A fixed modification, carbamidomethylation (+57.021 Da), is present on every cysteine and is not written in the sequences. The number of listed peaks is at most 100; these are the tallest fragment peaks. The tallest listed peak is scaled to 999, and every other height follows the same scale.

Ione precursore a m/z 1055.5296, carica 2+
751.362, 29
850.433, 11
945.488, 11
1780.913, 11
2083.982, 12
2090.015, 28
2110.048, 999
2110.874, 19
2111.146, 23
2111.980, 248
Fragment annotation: 751.362 (y7), 850.433 (y8 +V), 1780.913 (y16), 2110.048 (precursor)
Likeliest peptide: SQNPVKYNITDVPASSDFK
ID confidence: 0.60
Not ruled out: something else, 0.40

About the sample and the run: The specimen is from Chryseobacterium nematophagum. Recorded for this sample: material: culture supernatant (secreted proteins); time: overnight culture; extract: TCA precipitation. The enzyme used for digestion was trypsin. Instrument = timsTOF HT.